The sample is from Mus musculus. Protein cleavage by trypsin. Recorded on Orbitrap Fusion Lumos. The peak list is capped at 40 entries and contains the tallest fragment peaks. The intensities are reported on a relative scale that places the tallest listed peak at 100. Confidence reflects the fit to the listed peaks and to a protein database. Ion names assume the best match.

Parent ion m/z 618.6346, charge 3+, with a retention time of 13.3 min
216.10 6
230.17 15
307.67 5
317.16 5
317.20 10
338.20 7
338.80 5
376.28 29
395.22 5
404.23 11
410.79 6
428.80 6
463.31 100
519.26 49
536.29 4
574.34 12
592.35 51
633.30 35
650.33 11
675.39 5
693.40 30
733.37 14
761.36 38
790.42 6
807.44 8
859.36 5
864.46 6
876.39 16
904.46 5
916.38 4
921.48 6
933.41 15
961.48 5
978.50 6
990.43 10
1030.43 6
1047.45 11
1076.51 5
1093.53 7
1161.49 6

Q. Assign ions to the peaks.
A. {"376.28": "y(1) +K[+229.1629]", "463.31": "y(2) +S", "592.35": "y(3) +E", "693.40": "y(4) +T", "807.44": "y(5) +N", "864.46": "y(6) +G", "921.48": "y(7) +G", "978.50": "y(8) +G", "1093.53": "y(9) +N[+0.9840]", "317.20": "b(1) +[+229.1629]-S", "404.23": "b(2) +S", "519.26": "b(3) +D", "633.30": "b(4) +N", "761.36": "b(5) +Q", "876.39": "b(6) +N[+0.9840]", "933.41": "b(7) +G", "990.43": "b(8) +G", "1047.45": "b(9) +G", "1161.49": "b(10) +N", "574.34": "y(3)-H2O", "675.39": "y(4)-H2O", "338.20": "y(4)-H2O++", "790.42": "y(5)-NH3", "395.22": "y(5)-H2O++", "904.46": "y(7)-NH3", "961.48": "y(8)-NH3", "1076.51": "y(9)-NH3", "859.36": "b(6)-NH3", "916.38": "b(7)-NH3", "1030.43": "b(9)-NH3", "733.37": "a(5)", "216.10": "NT internal", "230.17": "whole tag"}

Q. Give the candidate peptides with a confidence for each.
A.
#1 [+229.1629]-SSDNQN[+0.9840]GGGNTESK[+229.1629], probability 99%

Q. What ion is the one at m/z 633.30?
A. The ion b(4) gives the peak at m/z 633.30; it corresponds to the first 4 residues (SSDN), charge 1+.